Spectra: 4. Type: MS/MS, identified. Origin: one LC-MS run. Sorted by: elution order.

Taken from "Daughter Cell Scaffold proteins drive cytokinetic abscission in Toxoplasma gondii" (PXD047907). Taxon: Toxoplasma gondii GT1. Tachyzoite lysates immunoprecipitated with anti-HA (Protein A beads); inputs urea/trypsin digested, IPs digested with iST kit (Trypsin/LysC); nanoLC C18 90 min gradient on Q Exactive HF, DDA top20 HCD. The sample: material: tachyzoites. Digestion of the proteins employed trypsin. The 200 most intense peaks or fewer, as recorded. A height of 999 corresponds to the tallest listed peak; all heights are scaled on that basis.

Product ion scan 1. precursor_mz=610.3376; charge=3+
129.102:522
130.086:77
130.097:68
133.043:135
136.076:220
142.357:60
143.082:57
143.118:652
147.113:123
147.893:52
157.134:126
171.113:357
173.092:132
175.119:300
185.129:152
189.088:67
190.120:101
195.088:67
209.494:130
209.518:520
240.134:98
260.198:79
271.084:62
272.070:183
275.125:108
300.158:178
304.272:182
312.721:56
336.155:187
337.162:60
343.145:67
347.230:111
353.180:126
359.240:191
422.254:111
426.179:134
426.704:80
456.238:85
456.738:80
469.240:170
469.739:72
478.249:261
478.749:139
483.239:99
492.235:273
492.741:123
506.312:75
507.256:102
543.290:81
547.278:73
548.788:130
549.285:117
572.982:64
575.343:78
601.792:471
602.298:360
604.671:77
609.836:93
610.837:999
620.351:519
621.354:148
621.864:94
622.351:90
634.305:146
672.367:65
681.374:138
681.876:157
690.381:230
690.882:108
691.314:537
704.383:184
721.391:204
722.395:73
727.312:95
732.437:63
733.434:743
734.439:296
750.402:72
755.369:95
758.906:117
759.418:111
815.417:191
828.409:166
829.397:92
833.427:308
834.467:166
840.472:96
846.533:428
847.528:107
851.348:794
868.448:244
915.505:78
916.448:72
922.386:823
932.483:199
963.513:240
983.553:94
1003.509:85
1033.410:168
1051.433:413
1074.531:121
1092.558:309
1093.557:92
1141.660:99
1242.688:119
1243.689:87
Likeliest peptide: LAQHHTGTHLLNFALR - high
Modifications: none; Chemical formula: C82H129N27O21; Bond coverage: 11 of 15; Taxon: Toxoplasma gondii; Neutral mass: 1827.991 Da
Labelled peaks:
* 733.43 = y6
* 620.35 = y5
* 846.53 = y7
* 175.12 = y1
* 734.44 = y6 M+1
* 492.24 = b9 2+
* 690.38 = y12 2+
* 359.24 = y3
* 828.41 = b8-H2O
* 681.88 = y12-NH3 2+
* 185.13 = b2
* 621.35 = y5 M+1
* 681.37 = y12-H2O 2+
* 548.79 = b10 2+
* 157.13 = a2
* 492.74 = b9 2+ M+1
* 1242.69 = y11
* 549.29 = b10 2+ M+1
* 758.91 = y13 2+
* 690.88 = y12 2+ M+1
* 1141.66 = y10
* 483.24 = b9-H2O 2+
* 829.40 = b8-NH3
* 1243.69 = y11 M+1
* 604.67 = precursor-NH3 3+
* 506.31 = y4
* 750.40 = y13-NH3 2+
* 337.16 = int. AQH
Apparently also in the isolation window: KEELTLSC(cam)IK/2 at m/z 610.83, with y1 147.11, y2 260.20, y4 507.26, y6 721.39, y8 963.51, y9 1092.56

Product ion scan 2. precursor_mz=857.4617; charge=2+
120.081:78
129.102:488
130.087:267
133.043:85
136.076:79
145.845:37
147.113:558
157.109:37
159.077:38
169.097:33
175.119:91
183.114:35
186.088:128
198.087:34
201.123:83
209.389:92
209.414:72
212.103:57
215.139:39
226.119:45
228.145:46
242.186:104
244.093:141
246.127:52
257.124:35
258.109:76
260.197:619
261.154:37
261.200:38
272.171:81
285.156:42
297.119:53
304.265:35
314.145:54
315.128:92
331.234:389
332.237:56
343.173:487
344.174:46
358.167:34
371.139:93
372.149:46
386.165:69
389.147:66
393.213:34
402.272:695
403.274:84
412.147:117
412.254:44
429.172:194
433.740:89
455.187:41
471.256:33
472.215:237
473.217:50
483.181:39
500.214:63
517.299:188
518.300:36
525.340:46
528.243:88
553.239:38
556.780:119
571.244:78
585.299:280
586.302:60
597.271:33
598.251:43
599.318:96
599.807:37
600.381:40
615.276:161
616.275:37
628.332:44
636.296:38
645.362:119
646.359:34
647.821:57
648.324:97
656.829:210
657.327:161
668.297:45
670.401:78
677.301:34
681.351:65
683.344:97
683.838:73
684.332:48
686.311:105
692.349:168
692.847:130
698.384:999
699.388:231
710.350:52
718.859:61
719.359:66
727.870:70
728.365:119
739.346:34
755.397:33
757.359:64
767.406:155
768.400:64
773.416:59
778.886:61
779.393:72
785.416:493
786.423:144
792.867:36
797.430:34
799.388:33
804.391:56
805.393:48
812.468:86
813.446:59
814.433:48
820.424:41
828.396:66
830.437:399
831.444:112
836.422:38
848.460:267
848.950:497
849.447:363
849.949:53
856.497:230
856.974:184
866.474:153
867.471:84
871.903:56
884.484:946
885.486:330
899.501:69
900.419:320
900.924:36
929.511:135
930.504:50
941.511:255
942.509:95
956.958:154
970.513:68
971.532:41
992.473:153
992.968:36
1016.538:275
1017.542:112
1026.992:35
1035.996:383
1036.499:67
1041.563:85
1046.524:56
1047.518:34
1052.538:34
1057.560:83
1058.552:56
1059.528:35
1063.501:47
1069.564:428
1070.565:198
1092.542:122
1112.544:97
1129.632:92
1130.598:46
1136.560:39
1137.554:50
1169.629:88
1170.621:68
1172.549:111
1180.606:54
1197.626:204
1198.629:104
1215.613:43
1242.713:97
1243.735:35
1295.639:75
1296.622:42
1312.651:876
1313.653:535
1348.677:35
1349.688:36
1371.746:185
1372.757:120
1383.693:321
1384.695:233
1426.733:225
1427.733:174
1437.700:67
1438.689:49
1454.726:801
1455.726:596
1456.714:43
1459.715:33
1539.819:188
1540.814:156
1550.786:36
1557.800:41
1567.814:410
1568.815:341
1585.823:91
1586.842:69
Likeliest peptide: RADELLSVGQQDAALK - high
Modifications: none; Chemical formula: C72H124N22O26; Bond coverage: 15 of 15; Taxon: Toxoplasma gondii; Neutral mass: 1712.909 Da
Labelled peaks:
* 698.38 = b6
* 884.48 = b8
* 1312.65 = b12
* 1454.73 = b14
* 402.27 = y4
* 260.20 = y2
* 1455.73 = b14 M+1
* 147.11 = y1
* 1313.65 = b12 M+1
* 848.95 = precursor-NH3 2+
* 785.42 = b7
* 129.10 = y1-H2O
* 343.17 = b3
* 1069.56 = b10
* 1567.81 = b15
* 830.44 = y8
* 331.23 = y3
* 849.45 = precursor-NH3 2+ M+1
* 1568.82 = b15 M+1
* 885.49 = b8 M+1
* 1383.69 = b13
* 585.30 = b5
* 1016.54 = y10
* 130.09 = y1-NH3
* 848.46 = precursor-H2O 2+
* 941.51 = b9
* 472.22 = b4
* 1384.70 = b13 M+1
* 699.39 = b6 M+1
* 1426.73 = a14
* 656.83 = b12 2+
* 1197.63 = b11
* 1070.57 = b10 M+1
* 429.17 = int. GQQD
* 517.30 = y5
* 1539.82 = a15
* 1371.75 = y13
* 1427.73 = a14 M+1
* 692.35 = b13 2+
* 657.33 = b12 2+ M+1
* 1540.81 = a15 M+1
* 767.41 = b7-H2O
* 866.47 = b8-H2O
* 786.42 = b7 M+1
* 244.09 = int. QD
* 929.51 = y9
* 692.85 = b13 2+ M+1
* 186.09 = int. GQ
* 1372.76 = y13 M+1
* 645.36 = y6
* 831.44 = y8 M+1
* 1017.54 = y10 M+1
* 242.19 = y2-H2O
* 1198.63 = b11 M+1
* 683.34 = b13-H2O 2+
* 1242.71 = y12
* 599.32 = b11 2+
* 942.51 = b9 M+1
* 315.13 = int. QDA
* 1129.63 = y11
* 433.74 = b8-H2O 2+
* 1169.63 = a11
* 1041.56 = a10
* 867.47 = b8-H2O M+1
* 403.27 = y4 M+1
* 201.12 = int. LS
* 258.11 = int. DAA
* 727.87 = b14 2+
* 386.17 = int. QDAA
* 1437.70 = b14-NH3
* 719.36 = b14-NH3 2+
* 681.35 = b6-NH3
* 718.86 = b14-H2O 2+
* 586.30 = b5 M+1
* 773.42 = y7
* 647.82 = b12-H2O 2+
* 332.24 = y3 M+1
* 1180.61 = b11-NH3
* 314.15 = int. GQQ
* 849.95 = precursor-NH3 2+ M+2
* 473.22 = b4 M+1
* 344.17 = b3 M+1
* 372.15 = int. QQD
* 228.15 = b2
* 628.33 = y6-NH3
* 285.16 = int. VGQ
* 455.19 = b4-NH3
* 1557.80 = y15
* 261.20 = y2 M+1
* 1550.79 = b15-NH3
* 518.30 = y5 M+1
* 257.12 = int. QQ
* 183.11 = int. LS-H2O
* 1052.54 = b10-NH3
* 471.26 = b9 2+

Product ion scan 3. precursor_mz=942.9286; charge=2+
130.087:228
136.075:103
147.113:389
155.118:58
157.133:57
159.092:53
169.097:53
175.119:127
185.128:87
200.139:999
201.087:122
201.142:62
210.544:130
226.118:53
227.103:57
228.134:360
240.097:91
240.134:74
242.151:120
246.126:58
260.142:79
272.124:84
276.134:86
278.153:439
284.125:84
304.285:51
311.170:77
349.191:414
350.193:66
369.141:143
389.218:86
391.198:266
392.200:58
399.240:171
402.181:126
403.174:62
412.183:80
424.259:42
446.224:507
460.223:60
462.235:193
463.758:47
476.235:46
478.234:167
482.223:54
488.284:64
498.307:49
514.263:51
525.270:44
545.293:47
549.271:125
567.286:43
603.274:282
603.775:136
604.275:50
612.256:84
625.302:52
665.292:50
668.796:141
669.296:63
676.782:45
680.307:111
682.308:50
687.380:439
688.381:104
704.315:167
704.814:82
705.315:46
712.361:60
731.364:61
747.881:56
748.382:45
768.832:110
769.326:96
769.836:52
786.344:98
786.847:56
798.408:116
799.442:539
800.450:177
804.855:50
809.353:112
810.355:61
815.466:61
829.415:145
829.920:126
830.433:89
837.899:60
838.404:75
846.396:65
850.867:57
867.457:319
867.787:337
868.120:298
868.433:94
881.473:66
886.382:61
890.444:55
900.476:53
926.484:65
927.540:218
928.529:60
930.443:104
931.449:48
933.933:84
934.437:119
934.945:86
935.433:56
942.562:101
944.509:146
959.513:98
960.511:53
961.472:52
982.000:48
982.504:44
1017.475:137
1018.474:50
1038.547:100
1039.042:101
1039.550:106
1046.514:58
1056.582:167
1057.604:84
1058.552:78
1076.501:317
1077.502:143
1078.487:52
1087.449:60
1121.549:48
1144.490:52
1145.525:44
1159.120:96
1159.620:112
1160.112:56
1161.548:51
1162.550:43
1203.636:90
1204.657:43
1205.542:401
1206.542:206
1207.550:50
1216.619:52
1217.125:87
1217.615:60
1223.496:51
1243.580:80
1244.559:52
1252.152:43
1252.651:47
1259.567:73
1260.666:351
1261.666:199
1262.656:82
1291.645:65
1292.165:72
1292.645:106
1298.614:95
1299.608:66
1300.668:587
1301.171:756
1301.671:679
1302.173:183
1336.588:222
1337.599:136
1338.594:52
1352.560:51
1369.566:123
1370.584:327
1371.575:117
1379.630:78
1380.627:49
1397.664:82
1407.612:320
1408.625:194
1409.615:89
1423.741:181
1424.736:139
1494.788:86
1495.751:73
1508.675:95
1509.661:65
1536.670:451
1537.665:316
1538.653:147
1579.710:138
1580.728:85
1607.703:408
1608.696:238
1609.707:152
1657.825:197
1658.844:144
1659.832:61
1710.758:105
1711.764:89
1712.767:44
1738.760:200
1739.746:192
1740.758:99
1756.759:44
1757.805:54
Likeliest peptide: LAEQAERYDEMAEAMK - high
Modifications: none; Chemical formula: C78H125N21O29S2; Bond coverage: 12 of 15; Taxon: Toxoplasma gondii; Neutral mass: 1883.843 Da
Labelled peaks:
* 1536.67 = b13
* 278.15 = y2
* 349.19 = y3
* 1607.70 = b14
* 1205.54 = b10
* 147.11 = y1
* 1407.61 = b12
* 1076.50 = b9
* 1537.67 = b13 M+1
* 603.27 = b10 2+
* 1608.70 = b14 M+1
* 130.09 = y1-NH3
* 1336.59 = b11
* 1206.54 = b10 M+1
* 1738.76 = b15
* 1408.63 = b12 M+1
* 478.23 = y4
* 704.32 = b12 2+
* 1609.71 = b14 M+2
* 1077.50 = b9 M+1
* 668.80 = b11 2+
* 1579.71 = a14
* 603.78 = b10 2+ M+1
* 1337.60 = b11 M+1
* 549.27 = y5
* 934.44 = precursor-H2O 2+ M+1
* 798.41 = b7
* 809.35 = y7
* 680.31 = y6
* 768.83 = b13 2+
* 136.08 = imm. Y
* 786.34 = y13 2+
* 1508.68 = a13
* 185.13 = b2
* 934.95 = precursor-H2O 2+ M+2
* 272.12 = int. AEA
* 933.93 = precursor-H2O 2+
* 704.81 = b12 2+ M+1
* 260.14 = y2-H2O
* 1379.63 = a12
* 350.19 = y3 M+1
* 669.30 = b11 2+ M+1
* 886.38 = y15 2+
* 810.36 = y7 M+1
* 1087.45 = y9
* 460.22 = y4-H2O
* 157.13 = a2
* 850.87 = y14 2+
* 786.85 = y13 2+ M+1
* 961.47 = b8
* 1338.59 = b11 M+2
* 1207.55 = b10 M+2
* 604.28 = b10 2+ M+2
* 1380.63 = a12 M+1
* 705.32 = b12 2+ M+2

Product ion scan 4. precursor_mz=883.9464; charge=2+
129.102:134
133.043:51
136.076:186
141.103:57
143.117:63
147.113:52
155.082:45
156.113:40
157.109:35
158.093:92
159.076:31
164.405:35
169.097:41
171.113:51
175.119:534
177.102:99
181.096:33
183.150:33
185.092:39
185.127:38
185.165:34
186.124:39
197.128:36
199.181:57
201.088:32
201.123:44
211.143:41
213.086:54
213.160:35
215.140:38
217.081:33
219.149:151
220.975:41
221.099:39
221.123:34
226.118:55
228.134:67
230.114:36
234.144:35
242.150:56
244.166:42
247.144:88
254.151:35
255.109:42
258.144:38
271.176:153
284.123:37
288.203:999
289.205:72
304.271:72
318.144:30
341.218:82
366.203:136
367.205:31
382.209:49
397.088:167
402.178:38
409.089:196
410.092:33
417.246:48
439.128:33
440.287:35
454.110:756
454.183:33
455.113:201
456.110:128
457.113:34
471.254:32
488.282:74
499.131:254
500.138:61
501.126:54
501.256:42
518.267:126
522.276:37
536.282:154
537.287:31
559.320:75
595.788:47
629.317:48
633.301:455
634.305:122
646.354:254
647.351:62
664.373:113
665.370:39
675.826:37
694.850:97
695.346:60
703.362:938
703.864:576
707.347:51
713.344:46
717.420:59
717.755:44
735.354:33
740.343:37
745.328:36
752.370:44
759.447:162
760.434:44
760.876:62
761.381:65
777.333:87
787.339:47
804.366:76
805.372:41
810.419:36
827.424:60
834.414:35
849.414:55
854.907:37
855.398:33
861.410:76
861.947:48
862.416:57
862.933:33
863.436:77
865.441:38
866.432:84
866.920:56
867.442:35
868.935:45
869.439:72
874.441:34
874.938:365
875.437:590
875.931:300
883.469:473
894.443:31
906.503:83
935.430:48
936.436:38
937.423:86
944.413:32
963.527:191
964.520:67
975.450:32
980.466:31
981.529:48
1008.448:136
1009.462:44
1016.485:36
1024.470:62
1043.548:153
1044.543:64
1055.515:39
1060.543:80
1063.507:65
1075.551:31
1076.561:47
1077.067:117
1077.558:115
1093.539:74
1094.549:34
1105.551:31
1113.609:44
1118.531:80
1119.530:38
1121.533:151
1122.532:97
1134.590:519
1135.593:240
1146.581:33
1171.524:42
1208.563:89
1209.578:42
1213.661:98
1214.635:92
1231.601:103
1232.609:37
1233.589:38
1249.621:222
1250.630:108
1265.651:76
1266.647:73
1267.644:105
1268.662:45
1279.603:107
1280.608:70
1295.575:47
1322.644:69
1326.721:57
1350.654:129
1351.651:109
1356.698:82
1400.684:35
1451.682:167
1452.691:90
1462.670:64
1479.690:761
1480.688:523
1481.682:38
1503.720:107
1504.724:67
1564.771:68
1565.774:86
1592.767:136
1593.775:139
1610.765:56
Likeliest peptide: VFDRDGNGFISAAELR - high
Modifications: none; Chemical formula: C77H119N23O25; Bond coverage: 14 of 15; Taxon: Toxoplasma gondii; Neutral mass: 1765.878 Da
Labelled peaks:
* 288.20 = y2
* 703.36 = y13 2+
* 1479.69 = b14
* 875.44 = precursor-NH3 2+
* 703.86 = y13 2+ M+1
* 175.12 = y1
* 1480.69 = b14 M+1
* 1134.59 = y11
* 633.30 = b5
* 874.94 = precursor-H2O 2+
* 875.93 = precursor-NH3 2+ M+1
* 646.35 = y6
* 1135.59 = y11 M+1
* 1249.62 = y12
* 963.53 = y9
* 1451.68 = a14
* 759.45 = y7
* 271.18 = y2-NH3
* 219.15 = a2
* 1121.53 = b10
* 1593.78 = b15 M+1
* 1008.45 = b9
* 1592.77 = b15
* 1350.65 = b13
* 518.27 = b4
* 634.31 = b5 M+1
* 1351.65 = b13 M+1
* 1250.63 = y12 M+1
* 1503.72 = y14-NH3
* 1279.60 = b12
* 1231.60 = y12-H2O
* 694.85 = y13-NH3 2+
* 1122.53 = b10 M+1
* 158.09 = y1-NH3
* 1452.69 = a14 M+1
* 1208.56 = b11
* 247.14 = b2
* 1565.77 = a15 M+1
* 906.50 = y8
* 1060.54 = y10-NH3
* 804.37 = b7
* 559.32 = y5
* 1093.54 = a10
* 488.28 = y4
* 289.21 = y2 M+1
* 1280.61 = b12 M+1
* 1322.64 = a13
* 1564.77 = a15
* 1504.72 = y14-NH3 M+1
* 761.38 = y14 2+ M+1
* 1462.67 = b14-NH3
* 760.88 = y14 2+
* 695.35 = y13-NH3 2+ M+1
* 629.32 = y6-NH3
* 417.25 = y3
* 787.34 = b7-NH3
* 595.79 = b11-H2O 2+
* 752.37 = y14-NH3 2+
* 201.12 = int. IS
* 805.37 = b7 M+1
* 1481.68 = b14 M+2
* 1232.61 = y12-H2O M+1
* 740.34 = b14 2+
* 675.83 = b13 2+
* 230.11 = int. SAA
* 834.41 = y15 2+
* 157.11 = y1-H2O
* 1094.55 = a10 M+1
* 471.25 = y4-NH3
* 201.09 = int. AE
* 159.08 = int. SA